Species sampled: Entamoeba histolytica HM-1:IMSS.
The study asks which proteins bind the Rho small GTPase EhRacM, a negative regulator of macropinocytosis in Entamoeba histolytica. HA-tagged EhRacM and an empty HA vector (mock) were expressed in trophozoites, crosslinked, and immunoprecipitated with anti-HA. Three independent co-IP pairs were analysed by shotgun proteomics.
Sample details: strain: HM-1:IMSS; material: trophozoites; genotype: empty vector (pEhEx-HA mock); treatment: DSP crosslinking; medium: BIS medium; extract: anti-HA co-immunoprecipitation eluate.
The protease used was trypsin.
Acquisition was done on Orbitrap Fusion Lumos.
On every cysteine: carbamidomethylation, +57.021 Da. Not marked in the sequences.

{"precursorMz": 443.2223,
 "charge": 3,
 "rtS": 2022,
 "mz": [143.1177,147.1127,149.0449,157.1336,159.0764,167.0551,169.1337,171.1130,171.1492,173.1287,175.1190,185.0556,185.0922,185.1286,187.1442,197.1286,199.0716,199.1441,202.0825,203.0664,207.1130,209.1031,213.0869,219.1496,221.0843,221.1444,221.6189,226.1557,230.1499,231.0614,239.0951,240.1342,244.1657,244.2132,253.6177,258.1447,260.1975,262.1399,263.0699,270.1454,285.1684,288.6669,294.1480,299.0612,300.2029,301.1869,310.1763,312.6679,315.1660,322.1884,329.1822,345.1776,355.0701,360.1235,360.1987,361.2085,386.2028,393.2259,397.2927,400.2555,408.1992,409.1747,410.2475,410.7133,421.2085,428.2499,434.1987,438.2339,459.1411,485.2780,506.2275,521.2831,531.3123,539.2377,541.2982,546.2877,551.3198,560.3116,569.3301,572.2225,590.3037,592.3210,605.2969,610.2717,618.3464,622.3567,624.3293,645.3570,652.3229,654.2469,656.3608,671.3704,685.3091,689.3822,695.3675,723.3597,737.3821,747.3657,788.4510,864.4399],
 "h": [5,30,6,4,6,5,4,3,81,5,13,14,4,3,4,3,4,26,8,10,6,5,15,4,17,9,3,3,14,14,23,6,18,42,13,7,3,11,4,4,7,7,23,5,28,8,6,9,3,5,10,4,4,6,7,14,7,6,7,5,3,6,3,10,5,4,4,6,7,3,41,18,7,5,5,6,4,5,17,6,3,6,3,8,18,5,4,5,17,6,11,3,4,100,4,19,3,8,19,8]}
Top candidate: IAHAQMAVPDM(ox)K
Chance of being right: 99%
Other contenders: nothing close
Chemical formula: C56H94N16O17S2 | Precursor error: +2.0 ppm | Explained intensity: 21% | Cleavages seen: 10 of 11 | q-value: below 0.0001
Ions assigned: 147.1127 = y1; 294.1480 = y2; 409.1747 = y3; 506.2275 = y4; 253.6177 = y4^2; 605.2969 = y5; 185.1286 = b2; 322.1884 = b3; 393.2259 = b4; 521.2831 = b5; 652.3229 = b6; 723.3597 = b7; 230.1499 = y2-64; 345.1776 = y3-64; 221.6189 = y4-64^2; 541.2982 = y5-64; 157.1336 = a2; 624.3293 = a6; 695.3675 = a7